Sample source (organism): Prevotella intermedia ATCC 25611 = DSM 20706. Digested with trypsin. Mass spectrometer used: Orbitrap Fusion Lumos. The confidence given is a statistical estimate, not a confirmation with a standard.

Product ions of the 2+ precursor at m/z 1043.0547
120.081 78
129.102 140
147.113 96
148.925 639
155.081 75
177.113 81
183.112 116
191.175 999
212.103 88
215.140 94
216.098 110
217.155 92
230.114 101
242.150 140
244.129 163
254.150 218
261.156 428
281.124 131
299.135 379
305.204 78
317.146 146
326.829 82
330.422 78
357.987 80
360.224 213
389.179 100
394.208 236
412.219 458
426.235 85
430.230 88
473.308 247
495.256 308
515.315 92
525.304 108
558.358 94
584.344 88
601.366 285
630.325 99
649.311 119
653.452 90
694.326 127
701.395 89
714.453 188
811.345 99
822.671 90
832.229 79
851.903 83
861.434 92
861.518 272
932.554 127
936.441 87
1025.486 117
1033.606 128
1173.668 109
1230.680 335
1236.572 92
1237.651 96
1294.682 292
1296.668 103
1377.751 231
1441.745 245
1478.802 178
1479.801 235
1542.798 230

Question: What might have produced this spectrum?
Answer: LSAGTLTFGGM(ox)TAFLQLVNK
Confidence: 0.99
Alternative assignments: none in contention

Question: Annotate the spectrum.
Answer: [(120.081, "imm. F"), (129.102, "y(1)-H2O"), (147.113, "y(1)"), (183.112, "b(2)-H2O"), (212.103, "internal-AGT-H2O"), (216.098, "internal-SAG"), (230.114, "internal-AGT"), (244.129, "y(2)-NH3"), (254.150, "b(3)-H2O"), (261.156, "y(2)"), (317.146, "internal-SAGT"), (360.224, "y(3)"), (412.219, "b(5)-H2O"), (430.230, "b(5)"), (473.308, "y(4)"), (525.304, "b(6)-H2O"), (584.344, "y(5)-NH3"), (601.366, "y(5)"), (714.453, "y(6)"), (861.518, "y(7)"), (932.554, "y(8)"), (1033.606, "y(9)"), (1173.668, "y(11)-CH4SO"), (1230.680, "y(12)-CH4SO"), (1237.651, "y(11)"), (1294.682, "y(12)"), (1377.751, "y(13)-CH4SO"), (1441.745, "y(13)"), (1478.802, "y(14)-CH4SO"), (1479.801, "y(14)-CH4SO iso1"), (1542.798, "y(14)")]

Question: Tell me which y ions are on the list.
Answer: y1, y2, y3, y4, y5, y6, y7, y8, y9, y11, y12, y13 and y14.

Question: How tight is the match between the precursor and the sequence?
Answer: Computed m/z 1043.0561, giving -1.3 ppm error.

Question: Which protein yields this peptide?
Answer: ABC transporter (CTM46_03415, A0A2D3LJN7), residues 280 to 299; number of other genes with the same peptide: 12.